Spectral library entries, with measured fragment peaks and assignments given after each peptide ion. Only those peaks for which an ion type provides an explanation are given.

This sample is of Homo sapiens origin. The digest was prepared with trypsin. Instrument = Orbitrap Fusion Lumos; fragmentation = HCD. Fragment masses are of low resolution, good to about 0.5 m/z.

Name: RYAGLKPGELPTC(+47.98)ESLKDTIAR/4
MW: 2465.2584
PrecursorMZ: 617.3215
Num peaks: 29
175.20 12 y1
246.24 8 y2
352.32 32 y6^2+
359.33 7 y3
408.94 17 y7^2+
452.52 100 y8^2+
460.31 23 y4
461.34 7 y4 iso1
487.04 7 b9^2+
516.91 35 y9^2+
533.43 15 a5
543.63 29 b10^2+
561.42 31 b5
562.48 8 b5 iso1
575.41 55 y5
576.40 15 y5 iso1
633.54 9 b12-H2O^2+
642.61 16 b12^2+
682.59 8 y12-H2O^2+
689.50 50 b6
690.51 17 b6 iso1
691.61 30 y12^2+
703.53 28 y6
704.47 9 y6 iso1
889.75 9 y16^2+
903.67 10 y8
972.60 7 b9
1085.70 25 b10
1086.71 13 b10 iso1
ID confidence: fairly high

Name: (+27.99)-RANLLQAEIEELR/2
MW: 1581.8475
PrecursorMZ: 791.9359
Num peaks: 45
158.17 7 y1-NH3
175.19 47 y1
185.20 11 b1
271.30 11 y2-NH3
288.31 100 y2
353.28 28 b3-NH3
354.27 6 b3-NH3 iso1
370.27 6 b3
400.29 7 y3-NH3
417.35 21 y3
466.32 23 b4-NH3
483.37 6 b4
546.35 6 y4
579.42 7 b5-NH3
596.41 11 b5
659.48 20 y5
724.50 12 b6
725.45 5 b6 iso1
783.21 49 prec-H2O^2+
788.59 8 y6
795.48 10 b7
859.52 27 y7
860.54 5 y7 iso1
896.62 5 a8
924.57 33 b8
925.60 9 b8 iso1
970.58 7 y8-NH3
987.60 32 y8
988.60 10 y8 iso1
1037.67 12 b9
1038.65 5 b9 iso1
1100.66 29 y9
1101.75 10 y9 iso1
1138.66 8 a10
1166.72 33 b10
1167.71 11 b10 iso1
1213.76 10 y10
1267.76 21 a11
1295.74 87 b11
1296.77 41 b11 iso1
1327.84 7 y11
1380.85 9 y12-H2O or a12
1398.86 10 y12
1408.82 20 b12
1409.86 10 b12 iso1
ID confidence: fairly high